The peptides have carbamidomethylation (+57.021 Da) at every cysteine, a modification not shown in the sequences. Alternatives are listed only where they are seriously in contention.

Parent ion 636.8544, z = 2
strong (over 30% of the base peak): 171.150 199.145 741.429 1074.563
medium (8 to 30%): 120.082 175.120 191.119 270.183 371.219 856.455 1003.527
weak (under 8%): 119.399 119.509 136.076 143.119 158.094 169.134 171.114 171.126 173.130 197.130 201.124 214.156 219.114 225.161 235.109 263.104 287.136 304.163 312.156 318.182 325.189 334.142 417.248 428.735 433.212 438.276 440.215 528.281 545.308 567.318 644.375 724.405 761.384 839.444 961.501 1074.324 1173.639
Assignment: VVAFDPVQIER
Conf.: near certain, 99%
PTMs: none
Elemental formula: C58H93N15O17
Precursor error: +5.4 ppm
Explained intensity: 97%
Cleavages seen: 10 of 10
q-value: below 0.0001
Species: Candida albicans
Assignments: {"175.120": "y1", "304.163": "y2", "545.308": "y4", "644.375": "y5", "741.429": "y6", "371.219": "y6^2", "428.735": "y7^2", "1003.527": "y8", "1074.563": "y9", "1173.639": "y10", "199.145": "b2", "270.183": "b3", "417.248": "b4", "856.455": "b8", "158.094": "y1-NH3", "287.136": "y2-NH3", "528.281": "y4-NH3", "724.405": "y6-NH3", "171.150": "a2", "143.119": "internal-VA-CO", "169.134": "internal-PV-CO", "171.114": "internal-VA", "191.119": "internal-AF-CO", "197.130": "internal-PV", "219.114": "internal-AF", "235.109": "internal-FD-CO", "263.104": "internal-FD", "312.156": "internal-DPV", "318.182": "internal-VAF", "325.189": "internal-PVQ", "334.142": "internal-AFD", "433.212": "internal-VAFD", "438.276": "internal-PVQI", "440.215": "internal-DPVQ", "567.318": "internal-PVQIE", "120.082": "F immonium"}

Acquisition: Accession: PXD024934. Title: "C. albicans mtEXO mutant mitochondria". organism=Candida albicans. Recorded for this sample: material: isolated mitochondria; extract: FASP trypsin digest. The proteins had been digested by trypsin. Instrument: LTQ Orbitrap Elite; fragmentation: HCD.